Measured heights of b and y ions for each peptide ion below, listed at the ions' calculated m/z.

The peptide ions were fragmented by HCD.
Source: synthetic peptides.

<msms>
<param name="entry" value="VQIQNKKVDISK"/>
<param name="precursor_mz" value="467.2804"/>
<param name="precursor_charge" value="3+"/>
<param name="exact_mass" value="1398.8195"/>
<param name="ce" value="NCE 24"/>
<mz>147.113 228.134 234.145 341.218 345.213 347.229 420.259 462.256 466.282 527.306 530.311 561.324 583.848 586.854 627.364 650.883 689.419 931.557</mz>
<abundance>53 210 28 14 16 44 16 37 24 74 94 27 17 1000 22 416 14 15</abundance>
<ann>"y1" "b2" "y2" "b3" "y6^2" "y3" "b7^2" "y4" "y8^2" "b9^2" "y9^2" "y5" "b10^2" "y10^2" "b11^2" "y11^2" "y6" "y8"</ann>
</msms>

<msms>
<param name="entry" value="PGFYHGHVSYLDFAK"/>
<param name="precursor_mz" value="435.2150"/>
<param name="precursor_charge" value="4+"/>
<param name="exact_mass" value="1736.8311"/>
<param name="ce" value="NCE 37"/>
<mz>147.113 155.081 183.113 218.150 266.122 301.640 302.150 328.156 330.150 365.218 382.510 398.680 420.205 425.216 448.214 465.213 480.245 491.730 573.262 593.329 602.272 659.294 687.317 756.393 796.353 796.370 843.425 895.421 942.493 982.453 1136.573 1145.516</mz>
<abundance>764 481 62 872 34 35 292 102 16 521 6 1000 14 25 176 64 516 227 15 179 110 166 4 39 237 237 26 17 7 19 4 4</abundance>
<ann>"y1" "b2" "y3^2" "y2" "b7^3" "b5^2" "b3" "b9^3" "b6^2" "y3" "b10^3" "b7^2" "b11^3" "y11^3" "b8^2" "b4" "y4" "b9^2" "b10^2" "y5" "b5" "b6" "b12^2" "y6" "b7" "b14^2" "y7" "b8" "y8" "b9" "y10" "b10"</ann>
</msms>

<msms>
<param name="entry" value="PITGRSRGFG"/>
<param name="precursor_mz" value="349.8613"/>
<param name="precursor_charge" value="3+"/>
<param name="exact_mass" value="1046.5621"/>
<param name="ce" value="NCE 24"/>
<mz>211.144 223.108 263.161 312.192 340.185 368.696 384.727 413.238 419.220 436.230 475.762 523.262</mz>
<abundance>26 4 2 2 1 24 1 1 771 7 1000 9</abundance>
<ann>"b2" "y2" "b5^2" "b3" "y6^2" "y7^2" "b7^2" "b8^2" "y8^2" "y4" "y9^2" "y5"</ann>
</msms>

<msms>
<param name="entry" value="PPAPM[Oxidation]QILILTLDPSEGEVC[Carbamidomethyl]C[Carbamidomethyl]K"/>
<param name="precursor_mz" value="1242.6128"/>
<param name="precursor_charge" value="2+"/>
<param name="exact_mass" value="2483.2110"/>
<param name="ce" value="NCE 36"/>
<mz>147.113 195.113 266.150 307.143 467.174 566.242 638.297 751.381 752.307 864.465 881.349 977.549 1065.434 1090.633</mz>
<abundance>54 55 177 499 875 348 66 98 312 188 98 224 1000 77</abundance>
<ann>"y1" "b2" "b3" "y2" "y3" "y4" "b6" "b7" "y6" "b8" "y7" "b9" "y9" "b10"</ann>
</msms>

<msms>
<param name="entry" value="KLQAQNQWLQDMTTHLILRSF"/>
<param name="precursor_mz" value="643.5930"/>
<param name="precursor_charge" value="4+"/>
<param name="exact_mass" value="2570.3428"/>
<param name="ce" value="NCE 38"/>
<mz>166.086 242.186 253.118 342.195 370.245 406.225 409.219 441.282 443.269 493.793 522.303 544.317 569.341 609.837 635.388 667.350 668.344 683.383 731.380 748.472 787.922 811.442 885.531 986.578 997.521 1087.626 1218.666 1333.693</mz>
<abundance>1000 179 115 125 384 84 269 197 271 138 523 115 258 160 880 319 135 236 261 753 199 452 606 310 149 284 169 149</abundance>
<ann>"y1" "b2" "y2" "b6^2" "b3" "b7^2" "y3" "b4" "y7^2" "y8^2" "y4" "y9^2" "b5" "y10^2" "y5" "y11^2" "y16^3" "b6" "y12^2" "y6" "y13^2" "b7" "y7" "y8" "b8" "y9" "y10" "y11"</ann>
</msms>

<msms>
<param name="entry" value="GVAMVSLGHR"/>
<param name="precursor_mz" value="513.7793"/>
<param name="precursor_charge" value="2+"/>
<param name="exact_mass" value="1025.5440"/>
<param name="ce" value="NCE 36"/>
<mz>157.097 175.119 228.134 334.696 359.175 369.199 482.283 569.315 668.384 799.424 870.461</mz>
<abundance>428 439 639 38 51 238 183 1000 939 425 525</abundance>
<ann>"b2" "y1" "b3" "y6^2" "b4" "y3" "y4" "y5" "y6" "y7" "y8"</ann>
</msms>

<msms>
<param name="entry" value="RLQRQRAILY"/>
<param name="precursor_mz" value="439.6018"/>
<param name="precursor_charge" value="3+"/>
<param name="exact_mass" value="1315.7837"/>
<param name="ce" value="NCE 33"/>
<mz>182.081 270.192 277.680 295.165 341.709 398.251 419.760 455.278 460.277 511.820 524.307 568.362 580.849 763.446</mz>
<abundance>1000 51 92 158 33 61 53 88 33 151 49 75 177 81</abundance>
<ann>"y1" "b2" "b4^2" "y2" "b5^2" "b3" "b6^2" "b7^2" "y7^2" "b8^2" "y8^2" "b9^2" "y9^2" "y6"</ann>
</msms>

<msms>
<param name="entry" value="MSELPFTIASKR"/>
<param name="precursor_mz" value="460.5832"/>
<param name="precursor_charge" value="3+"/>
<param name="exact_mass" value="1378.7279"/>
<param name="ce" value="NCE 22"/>
<mz>175.119 219.080 231.145 287.687 338.211 348.122 390.246 411.745 460.272 461.283 516.814 558.259 574.367 581.335 624.851 675.415 705.328 806.375 822.483 919.536 1032.620</mz>
<abundance>8 100 9 16 13 44 24 6 569 122 183 9 38 315 1000 42 8 13 16 99 6</abundance>
<ann>"y1" "b2" "y4^2" "y5^2" "y6^2" "b3" "y3" "y7^2" "y8^2" "y4" "y9^2" "b5" "y5" "y10^2" "y11^2" "y6" "b6" "b7" "y7" "y8" "y9"</ann>
</msms>

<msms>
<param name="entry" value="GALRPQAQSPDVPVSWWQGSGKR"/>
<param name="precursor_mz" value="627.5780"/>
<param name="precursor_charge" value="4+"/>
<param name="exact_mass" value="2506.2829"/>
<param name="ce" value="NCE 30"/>
<mz>129.066 175.119 242.150 312.185 347.703 360.235 398.251 409.717 411.733 429.891 455.249 495.304 502.757 504.289 533.607 546.273 562.618 595.807 610.823 623.362 632.347 644.333 693.867 694.399 704.020 751.381 756.054 793.749 799.907 818.427 822.458 843.423 909.490 1004.506 1091.538 1121.570 1190.607 1220.638 1287.659</mz>
<abundance>63 67 35 35 159 16 149 53 183 69 228 23 17 211 190 130 28 46 24 210 200 1000 228 387 20 95 23 44 543 185 225 197 264 91 202 67 37 30 317</abundance>
<ann>"b2" "y1" "b3" "b6^2" "b7^2" "y3" "b4" "y7^2" "b8^2" "y11^3" "b9^2" "b5" "y8^2" "y5" "y14^3" "y9^2" "y15^3" "y10^2" "b12^2" "b6" "y6" "y11^2" "y12^2" "b7" "y19^3" "y13^2" "y20^3" "y21^3" "y14^2" "y7" "b8" "y15^2" "b9" "y8" "y9" "b11" "y10" "b12" "y11"</ann>
</msms>

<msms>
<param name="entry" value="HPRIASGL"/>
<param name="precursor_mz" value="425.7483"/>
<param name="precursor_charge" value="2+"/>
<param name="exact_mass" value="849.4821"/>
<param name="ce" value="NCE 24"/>
<mz>132.102 189.123 235.119 288.174 331.690 357.219 360.201 575.341 616.378 662.373 713.430 719.395</mz>
<abundance>86 49 37 23 41 107 73 41 48 51 1000 56</abundance>
<ann>"y1" "y2" "b2" "b5^2" "b6^2" "y7^2" "b7^2" "b5" "y6" "b6" "y7" "b7"</ann>
</msms>

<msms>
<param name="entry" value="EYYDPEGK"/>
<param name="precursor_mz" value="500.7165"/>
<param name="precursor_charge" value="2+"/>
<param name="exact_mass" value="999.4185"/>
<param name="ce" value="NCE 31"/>
<mz>147.113 204.134 215.618 293.113 333.177 354.664 430.230 436.195 545.257 708.320 871.383</mz>
<abundance>17 249 13 31 61 15 1000 6 216 213 13</abundance>
<ann>"y1" "y2" "y4^2" "b2" "y3" "y6^2" "y4" "y7^2" "y5" "y6" "y7"</ann>
</msms>

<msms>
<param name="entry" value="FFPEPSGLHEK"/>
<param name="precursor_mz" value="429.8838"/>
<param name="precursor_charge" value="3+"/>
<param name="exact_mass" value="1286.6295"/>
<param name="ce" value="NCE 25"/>
<mz>147.113 207.111 263.653 276.155 292.164 295.144 335.680 384.206 392.197 413.214 448.727 497.254 521.239 526.298 570.788 583.320 670.352 762.346 767.405 896.447</mz>
<abundance>23 16 4 23 4 181 4 406 4 57 15 613 9 9 62 48 63 2 1000 48</abundance>
<ann>"y1" "y3^2" "y4^2" "y2" "y5^2" "b2" "y6^2" "y7^2" "b3" "y3" "y8^2" "y9^2" "b4" "y4" "y10^2" "y5" "y6" "b7" "y7" "y8"</ann>
</msms>

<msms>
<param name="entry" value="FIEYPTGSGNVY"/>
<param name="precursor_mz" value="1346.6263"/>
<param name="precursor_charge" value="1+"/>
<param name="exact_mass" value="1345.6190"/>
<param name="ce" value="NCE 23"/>
<mz>261.160 390.202 539.246 553.266 596.267 650.318 697.315 751.366 794.368 808.388 895.420 952.441 957.431 1066.484 1086.474 1165.552 1199.558</mz>
<abundance>8 33 5 45 58 22 9 76 1000 50 125 52 363 124 114 579 4</abundance>
<ann>"b2" "b3" "y5" "b4" "y6" "b5" "y7" "b6" "y8" "b7" "b8" "b9" "y9" "b10" "y10" "b11" "y11"</ann>
</msms>